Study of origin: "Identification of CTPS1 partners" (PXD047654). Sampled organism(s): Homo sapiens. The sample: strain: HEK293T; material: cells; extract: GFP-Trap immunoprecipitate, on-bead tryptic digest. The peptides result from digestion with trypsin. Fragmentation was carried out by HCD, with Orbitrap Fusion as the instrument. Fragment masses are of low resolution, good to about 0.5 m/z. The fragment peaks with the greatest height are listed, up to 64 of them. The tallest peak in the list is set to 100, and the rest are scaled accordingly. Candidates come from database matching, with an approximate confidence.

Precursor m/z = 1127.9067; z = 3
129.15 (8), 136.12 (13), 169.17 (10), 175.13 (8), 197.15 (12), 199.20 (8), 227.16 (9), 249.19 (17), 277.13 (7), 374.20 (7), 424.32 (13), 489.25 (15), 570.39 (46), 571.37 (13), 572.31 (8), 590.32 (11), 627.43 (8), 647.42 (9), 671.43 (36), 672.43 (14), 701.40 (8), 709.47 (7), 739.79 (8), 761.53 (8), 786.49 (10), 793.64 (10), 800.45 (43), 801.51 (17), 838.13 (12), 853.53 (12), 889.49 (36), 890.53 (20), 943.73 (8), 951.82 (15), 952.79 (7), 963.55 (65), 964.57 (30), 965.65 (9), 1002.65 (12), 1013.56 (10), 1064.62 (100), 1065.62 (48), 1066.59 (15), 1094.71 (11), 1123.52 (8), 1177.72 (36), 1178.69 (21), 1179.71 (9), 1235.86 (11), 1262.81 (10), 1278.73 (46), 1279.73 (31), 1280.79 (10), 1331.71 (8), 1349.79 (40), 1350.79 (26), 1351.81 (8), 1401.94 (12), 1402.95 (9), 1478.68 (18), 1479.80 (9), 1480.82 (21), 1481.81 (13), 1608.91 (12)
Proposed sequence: LIEKYNQPFEDTPVVQMATLTYETPQGLR, secure
Modifications: none; Elemental formula: C152H237N37O48S; Theoretical neutral mass: 3380.6962 Da; Matched intensity: 75%; Cleavages seen: 18 of 28; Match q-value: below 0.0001; From protein: Holliday junction recognition protein (HJURP, Q8NCD3); Position in protein: 36-64; Organism: Homo sapiens; Measured neutral mass: 3380.698 Da; Order taken from the database: E3-Y5, P8-E10, D11-T12, P13-V14, P25-L28
Assignments: 136.12 -> imm Y, 175.13 -> y1+, 199.20 -> a2+, 227.16 -> b2+, 570.39 -> y5+, 571.37 -> y5+ iso1, 647.42 -> b5+, 671.43 -> y6+, 672.43 -> y6+ iso1, 739.79 -> b12++, 761.53 -> b6+, 800.45 -> y7+, 801.51 -> y7+ iso1, 838.13 -> b14++, 889.49 -> b7+, 890.53 -> b7+ iso1, 943.73 -> y17-H2O++, 951.82 -> b16++, 963.55 -> y8+, 964.57 -> y8+ iso1, 1064.62 -> y9+, 1065.62 -> y9+ iso1, 1177.72 -> y10+, 1178.69 -> y10+ iso1, 1262.81 -> b10+, 1278.73 -> y11+, 1279.73 -> y11+ iso1, 1331.71 -> y12-H2O+, 1349.79 -> y12+, 1350.79 -> y12+ iso1, 1478.68 -> b12+, 1479.80 -> b12+ iso1, 1480.82 -> y13+, 1481.81 -> y13+ iso1, 1608.91 -> y14+